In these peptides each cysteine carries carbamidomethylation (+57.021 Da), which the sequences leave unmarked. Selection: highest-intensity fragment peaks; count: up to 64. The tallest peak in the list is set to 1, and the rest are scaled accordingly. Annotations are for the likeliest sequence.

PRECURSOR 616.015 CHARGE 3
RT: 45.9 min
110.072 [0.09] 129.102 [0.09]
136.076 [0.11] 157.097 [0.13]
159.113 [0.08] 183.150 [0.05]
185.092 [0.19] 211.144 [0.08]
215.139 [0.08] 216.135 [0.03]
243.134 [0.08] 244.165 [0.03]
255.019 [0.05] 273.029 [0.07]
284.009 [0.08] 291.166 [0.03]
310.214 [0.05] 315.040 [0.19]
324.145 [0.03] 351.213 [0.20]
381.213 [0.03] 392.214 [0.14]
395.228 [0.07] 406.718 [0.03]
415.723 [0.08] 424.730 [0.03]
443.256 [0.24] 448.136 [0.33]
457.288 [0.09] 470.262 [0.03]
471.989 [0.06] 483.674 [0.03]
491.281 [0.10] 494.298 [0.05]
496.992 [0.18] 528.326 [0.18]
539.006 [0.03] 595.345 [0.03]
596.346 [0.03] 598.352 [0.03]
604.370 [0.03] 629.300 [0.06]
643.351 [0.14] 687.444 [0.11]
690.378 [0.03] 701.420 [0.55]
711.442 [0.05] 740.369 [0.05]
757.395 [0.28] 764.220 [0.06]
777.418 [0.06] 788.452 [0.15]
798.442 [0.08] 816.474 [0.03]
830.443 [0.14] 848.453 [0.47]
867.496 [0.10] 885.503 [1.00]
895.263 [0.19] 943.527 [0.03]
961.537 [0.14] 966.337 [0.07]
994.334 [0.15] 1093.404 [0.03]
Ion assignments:
291.166 y3 +SGK
392.214 y4 +T
491.281 y5 +V
604.370 y6 +L
701.420 y7 +P
351.213 y7^2+
788.452 y8 +S
885.503 y9 +P
443.256 y9^2+
690.378 b6
777.418 b7 +S
848.453 b8 +A
424.730 b8^2+
961.537 b9 +L
129.102 y1-H2O
867.496 y9-H2O
830.443 b8-H2O
415.723 b8-H2O^2+
943.527 b9-H2O
157.097 internal PS-CO
183.150 internal LP-CO
185.092 internal PS
211.144 internal LP
215.139 internal TL
216.135 internal SK
310.214 internal PLV
395.228 internal LPSP
470.262 internal PTLSA
494.298 internal PSPLV
595.345 internal PSPLVT
136.076 imm Y
Candidate sequences: {"YSKPTLSALPSPLVTSGK": "very high, 99%"}
Modified residues: none
Formula: C84H140N20O26
Backbone bonds with an ion: 10 of 17
Source protein: Leukocyte immunoglobulin-like receptor subfamily B member 4 (LILRB4, Q8NHJ6)
Position in protein: 121-138
Organism: Homo sapiens
Neutral mass: 1845.023 Da
Order not shown by the fragments: Y1-L6, S16-K18

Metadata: Taxon: Homo sapiens. The data were collected using HCD fragmentation.